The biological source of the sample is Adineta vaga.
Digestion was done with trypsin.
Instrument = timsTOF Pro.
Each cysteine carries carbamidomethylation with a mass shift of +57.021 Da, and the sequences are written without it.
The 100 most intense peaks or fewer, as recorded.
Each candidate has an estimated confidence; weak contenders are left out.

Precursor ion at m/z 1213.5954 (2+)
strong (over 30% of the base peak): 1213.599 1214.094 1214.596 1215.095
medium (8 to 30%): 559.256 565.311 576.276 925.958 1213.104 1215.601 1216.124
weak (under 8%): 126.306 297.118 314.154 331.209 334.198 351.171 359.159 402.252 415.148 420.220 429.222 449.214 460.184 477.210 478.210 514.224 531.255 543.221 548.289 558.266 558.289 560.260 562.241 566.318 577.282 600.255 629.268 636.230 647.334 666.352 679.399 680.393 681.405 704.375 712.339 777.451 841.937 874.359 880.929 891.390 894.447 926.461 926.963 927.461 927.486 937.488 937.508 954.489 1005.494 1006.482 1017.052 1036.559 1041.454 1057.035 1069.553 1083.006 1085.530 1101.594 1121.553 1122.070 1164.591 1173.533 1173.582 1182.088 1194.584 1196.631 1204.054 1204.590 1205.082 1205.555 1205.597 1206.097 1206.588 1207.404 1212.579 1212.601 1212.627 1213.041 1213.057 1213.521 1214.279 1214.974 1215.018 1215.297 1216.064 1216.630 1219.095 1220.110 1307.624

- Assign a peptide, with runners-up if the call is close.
  QGQYVPM[+15.9949]AIEEQVCVIYAGVR [firm, 99%]

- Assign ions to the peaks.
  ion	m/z
b3-17	297.118
y3	331.209
y4	402.252
a4	449.214
b4-17	460.184
b4	477.210
b4 iso1	478.210
y5-17	548.289
b5-18	558.266
b5-17	559.256
b5-17 iso1	560.260
y5	565.311
y5 iso1	566.318
b5	576.276
b5 iso1	577.282
y11^2	647.334
y7	777.451
b8-17	874.359
b8	891.390
y16^2	925.958
y16^2 iso1	926.461
y16^2 iso2	926.963
y16^2 iso3	927.461
y8	937.488
y9	1036.559
y18^2	1057.035
p-18^2	1204.590
p-18^2 iso1	1205.082
p^2	1213.599
p^2 iso1	1214.094
p^2 iso2	1214.596
p^2 iso3	1215.095

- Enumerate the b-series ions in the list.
  b4, b5 and b8.

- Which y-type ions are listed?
  y3, y4, y5, y7, y8, y9, y11, y16 and y18.

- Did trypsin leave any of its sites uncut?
  No, none.